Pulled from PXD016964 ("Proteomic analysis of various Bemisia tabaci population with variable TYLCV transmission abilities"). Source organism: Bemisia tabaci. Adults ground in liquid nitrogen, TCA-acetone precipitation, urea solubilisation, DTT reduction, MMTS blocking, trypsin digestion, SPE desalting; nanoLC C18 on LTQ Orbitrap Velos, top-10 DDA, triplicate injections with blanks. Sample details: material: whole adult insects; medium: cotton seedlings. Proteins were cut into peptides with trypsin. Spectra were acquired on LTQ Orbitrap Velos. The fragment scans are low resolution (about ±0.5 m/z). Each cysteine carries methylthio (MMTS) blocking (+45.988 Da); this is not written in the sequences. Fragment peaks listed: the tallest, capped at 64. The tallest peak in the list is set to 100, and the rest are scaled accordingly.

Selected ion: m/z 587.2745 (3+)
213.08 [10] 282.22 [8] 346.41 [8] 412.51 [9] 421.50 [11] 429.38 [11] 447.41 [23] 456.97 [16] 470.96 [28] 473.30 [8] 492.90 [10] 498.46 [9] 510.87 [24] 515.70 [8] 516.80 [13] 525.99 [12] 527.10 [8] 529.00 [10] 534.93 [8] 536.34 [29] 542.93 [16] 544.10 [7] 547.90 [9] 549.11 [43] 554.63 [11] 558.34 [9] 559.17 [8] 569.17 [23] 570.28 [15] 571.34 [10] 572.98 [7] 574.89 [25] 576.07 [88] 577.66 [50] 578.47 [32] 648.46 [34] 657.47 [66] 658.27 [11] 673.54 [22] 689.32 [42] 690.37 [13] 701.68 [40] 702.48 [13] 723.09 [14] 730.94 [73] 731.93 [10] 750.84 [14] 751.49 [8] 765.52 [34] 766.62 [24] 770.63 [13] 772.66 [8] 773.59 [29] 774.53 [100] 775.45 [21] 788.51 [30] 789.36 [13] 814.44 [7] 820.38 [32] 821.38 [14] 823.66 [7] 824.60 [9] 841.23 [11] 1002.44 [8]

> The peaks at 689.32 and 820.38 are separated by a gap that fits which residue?
Peak-to-peak difference 131.06; matches methionine (M), residue mass 131.04.

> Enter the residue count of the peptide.
15 residues long.

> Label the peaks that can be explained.
ion	m/z
b2	213.08
b7++	421.50
y4 or b4	447.41
b8++	470.96
y13+++	516.80
y9++	529.00
b9++	536.34
y14+++	549.11
y5-H2O or b5-H2O	558.34
y5 or b5	576.07
b11-H2O++ or y11-H2O++	648.46
y11++ or b11++	657.47
y6	689.32
y6 M+1	690.37
y12++	730.94
y13++	774.53
y7	820.38
y7 M+1	821.38
b7	841.23

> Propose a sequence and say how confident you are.
  DPSFEQHVMIETNGR - 0.99

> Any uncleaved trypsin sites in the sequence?
No missed cleavages.

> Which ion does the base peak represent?
m/z 774.53 represents y13++, namely the last 13 residues (SFEQHVMIETNGR), charge 2+.